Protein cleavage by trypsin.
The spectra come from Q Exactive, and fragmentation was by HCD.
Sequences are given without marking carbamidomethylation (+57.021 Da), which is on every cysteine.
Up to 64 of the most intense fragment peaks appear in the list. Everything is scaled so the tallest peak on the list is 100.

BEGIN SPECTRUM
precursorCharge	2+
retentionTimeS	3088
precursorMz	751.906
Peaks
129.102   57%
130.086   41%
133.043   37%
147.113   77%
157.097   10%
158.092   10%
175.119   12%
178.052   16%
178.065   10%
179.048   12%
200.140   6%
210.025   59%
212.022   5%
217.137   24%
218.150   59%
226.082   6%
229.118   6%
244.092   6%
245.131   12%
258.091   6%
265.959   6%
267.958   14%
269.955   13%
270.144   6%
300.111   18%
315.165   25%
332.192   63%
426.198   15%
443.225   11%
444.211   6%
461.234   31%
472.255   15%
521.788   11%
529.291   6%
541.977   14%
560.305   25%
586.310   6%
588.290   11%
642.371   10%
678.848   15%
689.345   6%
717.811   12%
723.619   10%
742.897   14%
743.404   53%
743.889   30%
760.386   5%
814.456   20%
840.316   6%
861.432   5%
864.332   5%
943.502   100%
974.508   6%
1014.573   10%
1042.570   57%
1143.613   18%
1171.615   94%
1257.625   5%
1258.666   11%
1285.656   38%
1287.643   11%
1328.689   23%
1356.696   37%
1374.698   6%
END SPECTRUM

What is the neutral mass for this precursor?
A neutral mass of 1501.797 Da follows from (m/z − 1.00728) × 2.

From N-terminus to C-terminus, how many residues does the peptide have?
13 residues.

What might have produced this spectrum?
MIQRLTAEVENAK
Assignment confidence: 0.99

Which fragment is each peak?
147.113 y1, 218.150 y2, 332.192 y3, 461.234 y4, 560.305 y5, 689.345 y6, 760.386 y7, 861.432 y8, 974.508 y9, 1258.666 y11, 245.131 b2, 529.291 b4, 642.371 b5, 814.456 b7, 943.502 b8, 472.255 b8^2, 1042.570 b9, 521.788 b9^2, 1171.615 b10, 586.310 b10^2, 1285.656 b11, 1356.696 b12, 678.848 b12^2, 129.102 y1-H2O, 130.086 y1-NH3, 200.140 y2-H2O, 315.165 y3-NH3, 443.225 y4-H2O, 444.211 y4-NH3, 217.137 a2, 1014.573 a9, 1143.613 a10, 1328.689 a12, 742.897 precursor-H2O^2, 226.082 internal EN-H2O, 229.118 internal EV, 244.092 internal EN